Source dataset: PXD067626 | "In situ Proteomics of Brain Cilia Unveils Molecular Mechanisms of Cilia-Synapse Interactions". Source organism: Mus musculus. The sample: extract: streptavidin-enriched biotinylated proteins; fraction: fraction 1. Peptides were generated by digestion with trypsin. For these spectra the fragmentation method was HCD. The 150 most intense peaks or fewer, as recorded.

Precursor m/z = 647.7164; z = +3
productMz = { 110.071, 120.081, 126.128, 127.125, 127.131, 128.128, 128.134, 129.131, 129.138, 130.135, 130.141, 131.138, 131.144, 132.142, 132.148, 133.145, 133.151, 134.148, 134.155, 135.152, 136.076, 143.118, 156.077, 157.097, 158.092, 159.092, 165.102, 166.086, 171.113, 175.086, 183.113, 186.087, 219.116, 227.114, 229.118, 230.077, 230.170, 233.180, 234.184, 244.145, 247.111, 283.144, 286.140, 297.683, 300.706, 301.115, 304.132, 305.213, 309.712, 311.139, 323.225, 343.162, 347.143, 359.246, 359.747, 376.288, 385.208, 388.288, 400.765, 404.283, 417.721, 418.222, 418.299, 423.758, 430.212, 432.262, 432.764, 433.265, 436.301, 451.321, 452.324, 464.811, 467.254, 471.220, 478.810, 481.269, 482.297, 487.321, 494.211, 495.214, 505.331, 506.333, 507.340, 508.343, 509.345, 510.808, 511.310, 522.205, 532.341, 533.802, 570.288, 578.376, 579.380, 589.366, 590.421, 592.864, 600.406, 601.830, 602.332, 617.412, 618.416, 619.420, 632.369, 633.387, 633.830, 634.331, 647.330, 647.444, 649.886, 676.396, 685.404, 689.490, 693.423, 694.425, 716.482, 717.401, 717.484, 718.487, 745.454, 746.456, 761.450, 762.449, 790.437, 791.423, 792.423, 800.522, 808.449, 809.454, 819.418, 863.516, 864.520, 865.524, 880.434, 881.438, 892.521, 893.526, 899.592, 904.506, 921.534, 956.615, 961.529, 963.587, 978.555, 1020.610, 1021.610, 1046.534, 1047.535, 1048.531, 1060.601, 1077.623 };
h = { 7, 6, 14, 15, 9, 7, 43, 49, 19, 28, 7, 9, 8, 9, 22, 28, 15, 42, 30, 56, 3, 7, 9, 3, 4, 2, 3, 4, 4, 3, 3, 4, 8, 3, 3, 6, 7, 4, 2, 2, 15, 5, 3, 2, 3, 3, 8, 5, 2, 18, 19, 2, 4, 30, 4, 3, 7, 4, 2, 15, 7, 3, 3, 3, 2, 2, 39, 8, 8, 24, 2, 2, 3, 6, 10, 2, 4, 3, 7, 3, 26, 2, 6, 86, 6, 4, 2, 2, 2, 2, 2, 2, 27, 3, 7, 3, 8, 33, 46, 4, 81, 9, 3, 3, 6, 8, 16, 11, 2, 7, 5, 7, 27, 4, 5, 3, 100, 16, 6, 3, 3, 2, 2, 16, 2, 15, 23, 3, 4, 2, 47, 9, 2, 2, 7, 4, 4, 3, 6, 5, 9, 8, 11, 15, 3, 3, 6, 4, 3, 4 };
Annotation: reporter (126.13), reporter (127.13), reporter (127.13), reporter (128.13), reporter (128.13), reporter (129.13), reporter (129.14), reporter (130.14), reporter (130.14), reporter (131.14), reporter (131.14), reporter (132.14), reporter (132.15), reporter (133.15), reporter (133.15), reporter (134.15), reporter (134.16), reporter (135.15), internal-GL-CO (143.12), internal-VG (157.10), internal-NA-CO (158.09), internal-GL (171.11), internal-NA (186.09), internal-VM[+15.9949]-CO (219.12), internal-LD (229.12), internal-DN (230.08), internal-VM[+15.9949] (247.11), internal-GLD (286.14), internal-DNA (301.12), internal-M[+15.9949]VG (304.13), cleaved tag (305.21), internal-LDN (343.16), a1 (376.29), internal-VGLD (385.21), b1 (404.28), y1 (451.32), y1 iso1 (452.32), y7-NH3++ (481.27), b2-H2O (487.32), b2 (505.33), b2 iso1 (506.33), y2 (508.34), y2 iso1 (509.35), y3 (579.38), a3 (590.42), b3-H2O (600.41), b3 (618.42), b3 iso1 (619.42), y4-NH3 (676.40), a4 (689.49), y4 (693.42), y4 iso1 (694.43), b4 (717.48), b4 iso1 (718.49), y5-H2O (790.44), y5-NH3 (791.42), y5-NH3 iso1 (792.42), b5-CH4SO (800.52), y5 (808.45), y5 iso1 (809.45), b5 (864.52), b5 iso1 (865.52), b6-CH4SO (899.59), y6-NH3 (904.51), y6 (921.53), b7-CH4SO (956.62), y7-NH3 (961.53), b6 (963.59), y7 (978.56), b7 (1020.61), b7 iso1 (1021.61), y8-NH3 (1060.60), y8 (1077.62)
Proposed sequence: [+304.2071]-VTLVM[+15.9949]VGLDNAGK[+304.2071] - 99%
PTMs: a TMTpro tag on the N-terminus, oxidation on M5 and a TMTpro tag on K13; Elemental formula: C73[13C]14H151N17[15N]4O25S; Calculated mass: 1940.1262 Da; Mass error: +0.6 ppm; Matched intensity: 70%; Bond coverage: 12 of 12; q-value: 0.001; Organism: Mus musculus; Measured neutral mass: 1940.127 Da; Residues the ladder does not order: none